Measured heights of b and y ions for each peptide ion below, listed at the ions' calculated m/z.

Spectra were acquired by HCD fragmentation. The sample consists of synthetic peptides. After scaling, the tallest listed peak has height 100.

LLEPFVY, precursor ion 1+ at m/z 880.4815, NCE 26
  227.175	8.0 "b2"
  281.150	9.0 "y2"
  356.218	7.0 "b3"
  428.218	5.0 "y3"
  453.271	3.0 "b4"
  525.271	100.0 "y4"
  600.339	10.0 "b5"
  654.313	6.0 "y5"
  699.408	34.0 "b6"

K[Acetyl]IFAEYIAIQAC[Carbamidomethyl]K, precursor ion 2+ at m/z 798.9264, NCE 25
  147.113	3.0 "y1"
  284.197	51.0 "b2"
  307.143	5.0 "y2"
  378.181	16.0 "y3"
  431.265	26.0 "b3"
  502.302	10.0 "b4"
  506.239	30.0 "y4"
  619.323	10.0 "y5"
  631.345	9.0 "b5"
  690.360	31.0 "y6"
  794.408	8.0 "b6"
  803.444	20.0 "y7"
  907.492	12.0 "b7"
  966.508	35.0 "y8"
  978.529	5.0 "b8"
  1091.614	12.0 "b9"
  1095.550	27.0 "y9"
  1166.587	44.0 "y10"
  1313.656	100.0 "y11"

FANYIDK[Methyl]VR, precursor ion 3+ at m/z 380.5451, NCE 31
  175.119	32.0 "y1"
  208.653	13.0 "y3(2+)"
  219.113	10.0 "b2"
  266.166	7.0 "y4(2+)"
  274.187	13.0 "y2"
  322.708	26.0 "y5(2+)"
  333.156	2.0 "b3"
  404.240	77.0 "y6(2+)"
  416.298	64.0 "y3"
  461.261	70.0 "y7(2+)"
  496.780	100.0 "y8(2+)"
  531.325	70.0 "y4"
  644.409	72.0 "y5"
  807.472	42.0 "y6"
  921.515	5.0 "y7"

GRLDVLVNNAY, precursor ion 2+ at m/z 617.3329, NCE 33
  182.081	32.0 "y1"
  253.118	15.0 "y2"
  327.700	4.0 "b6(2+)"
  367.161	1.0 "y3"
  377.235	6.0 "b7(2+)"
  434.256	5.0 "b8(2+)"
  442.241	23.0 "b4"
  491.277	24.0 "b9(2+)"
  526.796	27.0 "b10(2+)"
  541.309	36.0 "b5"
  654.393	100.0 "b6"
  753.462	87.0 "b7"
  867.505	63.0 "b8"
  981.548	35.0 "b9"
  1052.585	15.0 "b10"

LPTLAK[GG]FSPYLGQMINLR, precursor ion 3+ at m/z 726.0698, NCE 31
  175.119	9.0 "y1"
  211.144	10.0 "b2"
  288.203	4.0 "y2"
  312.192	9.0 "b3"
  402.246	10.0 "y3"
  425.276	3.0 "b4"
  472.771	4.0 "y8(2+)"
  496.313	7.0 "b5"
  515.330	20.0 "y4"
  602.829	27.0 "y10(2+)"
  616.837	8.0 "b10(2+)"
  646.370	36.0 "y5"
  774.429	18.0 "y6"
  831.451	100.0 "y7"
  840.948	4.0 "y13(2+)"
  876.467	6.0 "y14(2+)"
  885.519	6.0 "b7"
  944.535	33.0 "y8"
  972.551	14.0 "b8"
  983.533	6.0 "y16(2+)"
  1032.059	4.0 "y17(2+)"
  1107.598	7.0 "y9"
  1204.651	15.0 "y10"
  1232.667	7.0 "b10"
  1291.683	7.0 "y11"

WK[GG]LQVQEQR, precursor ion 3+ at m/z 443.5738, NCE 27
  175.119	13.0 "y1"
  280.643	4.0 "y4(2+)"
  303.178	30.0 "y2"
  330.177	3.0 "y5(2+)"
  335.687	10.0 "b4(2+)"
  385.221	5.0 "b5(2+)"
  429.224	14.0 "b2"
  432.220	78.0 "y3"
  542.309	12.0 "b3"
  560.279	100.0 "y4"
  571.817	6.0 "y8(2+)"
  659.347	36.0 "y5"
  670.367	44.0 "b4"
  769.436	15.0 "b5"
  787.406	5.0 "y6"

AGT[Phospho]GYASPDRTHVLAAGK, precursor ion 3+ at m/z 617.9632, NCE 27
  129.066	7.0 "b2"
  147.113	5.0 "y1"
  204.134	5.0 "y2"
  275.171	6.0 "y3"
  310.080	11.0 "b3"
  346.208	5.0 "y4"
  459.293	5.0 "y5"
  476.788	4.0 "y9(2+)"
  558.361	6.0 "y6"
  582.828	29.0 "y11(2+)"
  626.344	49.0 "y12(2+)"
  647.764	4.0 "b12(2+)"
  661.862	100.0 "y13(2+)"
  697.298	4.0 "b13(2+)"
  743.394	43.0 "y14(2+)"
  771.905	57.0 "y15(2+)"
  789.359	4.0 "b15(2+)"

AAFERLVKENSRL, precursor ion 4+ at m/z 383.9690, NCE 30
  132.102	11.0 "y1"
  143.081	24.0 "b2"
  372.228	4.0 "y9(3+)"
  373.711	13.0 "y6(2+)"
  375.235	32.0 "y3"
  415.242	13.0 "y10(3+)"
  464.265	100.0 "y11(3+)"
  487.944	59.0 "y12(3+)"
  489.278	58.0 "y4"
  557.838	14.0 "y9(2+)"
  618.321	96.0 "y5"
  622.359	51.0 "y10(2+)"
  695.894	34.0 "y11(2+)"
  746.416	35.0 "y6"
  845.484	6.0 "y7"

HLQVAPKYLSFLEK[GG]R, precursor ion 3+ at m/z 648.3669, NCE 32
  175.119	12.0 "y1"
  251.150	50.0 "b2"
  275.161	4.0 "b5(2+)"
  379.209	13.0 "b3"
  417.257	20.0 "y2"
  447.246	2.0 "y6(2+)"
  469.266	17.0 "b8(2+)"
  478.277	22.0 "b4"
  525.808	8.0 "b9(2+)"
  546.299	20.0 "y3"
  549.314	63.0 "b5"
  585.319	2.0 "y8(2+)"
  642.859	2.0 "b11(2+)"
  649.367	4.0 "y9(2+)"
  659.383	33.0 "y4"
  697.893	22.0 "y10(2+)"
  733.412	10.0 "y11(2+)"
  782.946	7.0 "y12(2+)"
  806.452	41.0 "y5"
  846.975	15.0 "y13(2+)"
  893.484	100.0 "y6"
  903.517	13.0 "y14(2+)"
  1006.568	42.0 "y7"
  1169.631	22.0 "y8"
  1394.779	9.0 "y10"

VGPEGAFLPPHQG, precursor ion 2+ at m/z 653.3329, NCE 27
  157.097	1.0 "b2"
  204.098	3.0 "y2"
  254.150	1.0 "b3"
  341.157	7.0 "y3"
  383.193	4.0 "b4"
  438.210	5.0 "y4"
  440.214	2.0 "b5"
  511.251	6.0 "b6"
  535.262	100.0 "y5"
  575.288	27.0 "y11(2+)"
  603.799	7.0 "y12(2+)"
  615.817	1.0 "b12(2+)"
  648.346	11.0 "y6"
  658.320	5.0 "b7"
  771.404	18.0 "b8"
  795.415	9.0 "y7"
  866.452	5.0 "y8"
  923.473	11.0 "y9"
  1052.516	2.0 "y10"
  1102.568	1.0 "b11"
  1206.590	1.0 "y12"

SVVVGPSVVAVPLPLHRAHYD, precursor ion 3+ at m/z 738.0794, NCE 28
  134.045	2.0 "y1"
  187.108	47.0 "b2"
  286.176	64.0 "b3"
  385.245	9.0 "b4"
  434.167	2.0 "y3"
  442.266	8.0 "b5"
  504.754	6.0 "y8(2+)"
  539.319	3.0 "b6"
  609.823	18.0 "y10(2+)"
  659.357	8.0 "y11(2+)"
  661.305	3.0 "y5"
  694.875	13.0 "y12(2+)"
  744.410	23.0 "y13(2+)"
  793.944	6.0 "y14(2+)"
  798.364	3.0 "y6"
  837.460	6.0 "y15(2+)"
  885.986	55.0 "y16(2+)"
  911.448	2.0 "y7"
  914.497	100.0 "y17(2+)"
  964.031	48.0 "y18(2+)"
  1008.501	11.0 "y8"
  1013.565	21.0 "y19(2+)"
  1121.585	2.0 "y9"
  1218.638	53.0 "y10"
  1317.706	6.0 "y11"
  1388.743	5.0 "y12"
  1487.812	2.0 "y13"

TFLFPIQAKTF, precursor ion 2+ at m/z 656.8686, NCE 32
  166.086	3.0 "y1"
  249.123	100.0 "b2"
  267.134	5.0 "y2"
  362.207	40.0 "b3"
  395.229	9.0 "y3"
  402.734	14.0 "y7(2+)"
  466.266	8.0 "y4"
  476.269	5.0 "y8(2+)"
  509.276	2.0 "b4"
  594.325	9.0 "y5"
  707.409	3.0 "y6"
  804.461	39.0 "y7"
  951.530	16.0 "y8"
  1064.614	7.0 "y9"

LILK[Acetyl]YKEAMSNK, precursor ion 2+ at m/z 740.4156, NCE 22
  147.113	8.0 "y1"
  227.175	18.0 "b2"
  261.156	9.0 "y2"
  340.259	4.0 "b3"
  348.188	16.0 "y3"
  479.228	8.0 "y4"
  510.365	16.0 "b4"
  550.265	9.0 "y5"
  570.790	19.0 "y9(2+)"
  627.332	100.0 "y10(2+)"
  667.363	3.0 "b11(2+)"
  673.428	5.0 "b5"
  679.308	11.0 "y6"
  683.874	13.0 "y11(2+)"
  807.403	17.0 "y7"
  930.566	6.0 "b7"
  970.466	35.0 "y8"
  1001.603	11.0 "b8"
  1132.643	13.0 "b9"
  1140.572	20.0 "y9"
  1219.676	8.0 "b10"
  1253.656	22.0 "y10"
  1333.718	3.0 "b11"